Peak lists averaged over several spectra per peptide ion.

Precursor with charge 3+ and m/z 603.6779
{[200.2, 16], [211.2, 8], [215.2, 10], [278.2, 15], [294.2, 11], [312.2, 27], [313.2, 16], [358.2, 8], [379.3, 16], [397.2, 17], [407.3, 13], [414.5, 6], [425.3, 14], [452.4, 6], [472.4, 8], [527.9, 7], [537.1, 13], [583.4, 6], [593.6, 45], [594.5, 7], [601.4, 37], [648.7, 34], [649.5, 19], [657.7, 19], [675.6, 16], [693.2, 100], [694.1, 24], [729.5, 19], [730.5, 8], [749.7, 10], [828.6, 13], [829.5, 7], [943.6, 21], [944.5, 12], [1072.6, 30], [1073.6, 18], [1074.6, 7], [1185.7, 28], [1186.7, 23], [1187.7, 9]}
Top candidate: Q(-17.03)VTIAQLEDVKPLLMK - 99%
Mods: cyclisation to pyroglutamate on Q1 | Molecular formula: C82H141N19O24S | Theoretical neutral mass: 1808.0118 Da | Matched intensity: 73% | Cleavages seen: 11 of 15 | Taxon: Escherichia coli
Ions assigned: 211.2 is b2; 278.2 is y2; 294.2 is b3-H2O; 312.2 is b3; 358.2 is y9+++; 397.2 is a4; 407.3 is b4-H2O; 425.3 is b4; 472.4 is y8++; 537.1 is y9++; 583.4 is y5-H2O; 593.6 is y10++; 601.4 is y5; 657.7 is y11++; 693.2 is y12++; 729.5 is y6; 730.5 is y6 13C; 749.7 is y13++; 828.6 is y7; 829.5 is y7 13C; 943.6 is y8; 944.5 is y8 13C; 1072.6 is y9; 1073.6 is y9 13C; 1185.7 is y10; 1186.7 is y10 13C

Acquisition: Source species: Escherichia coli. Peptides were fragmented with HCD. Fragment m/z values are accurate only to about 0.5.